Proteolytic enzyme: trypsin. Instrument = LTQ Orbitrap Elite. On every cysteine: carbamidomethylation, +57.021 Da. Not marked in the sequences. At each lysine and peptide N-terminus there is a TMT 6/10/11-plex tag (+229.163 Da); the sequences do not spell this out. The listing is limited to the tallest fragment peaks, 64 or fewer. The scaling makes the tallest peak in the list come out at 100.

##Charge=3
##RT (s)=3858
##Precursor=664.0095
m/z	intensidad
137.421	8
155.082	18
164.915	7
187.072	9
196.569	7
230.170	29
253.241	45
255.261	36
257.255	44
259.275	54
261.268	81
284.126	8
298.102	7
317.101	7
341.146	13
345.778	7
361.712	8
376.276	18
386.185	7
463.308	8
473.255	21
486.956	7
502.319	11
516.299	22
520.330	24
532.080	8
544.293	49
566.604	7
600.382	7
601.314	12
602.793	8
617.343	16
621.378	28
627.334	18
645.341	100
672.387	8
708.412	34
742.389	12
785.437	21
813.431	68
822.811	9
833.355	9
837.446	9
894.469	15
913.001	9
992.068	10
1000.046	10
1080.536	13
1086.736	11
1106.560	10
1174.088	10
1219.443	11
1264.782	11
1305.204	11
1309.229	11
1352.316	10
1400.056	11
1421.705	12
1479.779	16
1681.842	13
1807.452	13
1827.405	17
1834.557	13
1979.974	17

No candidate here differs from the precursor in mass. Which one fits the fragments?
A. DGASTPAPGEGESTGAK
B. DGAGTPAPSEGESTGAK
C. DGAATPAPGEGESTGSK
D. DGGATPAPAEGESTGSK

Best fit: C
Matching the b and y ions to the spectrum gives 2 for A, 2 for B, 13 for C and 7 for D.

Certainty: secure, 99%
Explained peaks: b5 at 645.341 | b7 at 813.431 | b4 at 544.293 | y5 at 708.412 | tag ion at 230.170 | y4 at 621.378 | y3 at 520.330 | a4 at 516.299 | a7 at 785.437 | b3 at 473.255 | b5-H2O at 627.334 | y1 at 376.276 | a5 at 617.343 | y7 at 894.469 | internal PGEG at 341.146 | y9 at 1080.536 | b6 at 742.389 | y3-H2O at 502.319 | y6 at 837.446 | internal PGE at 284.126 | y2 at 463.308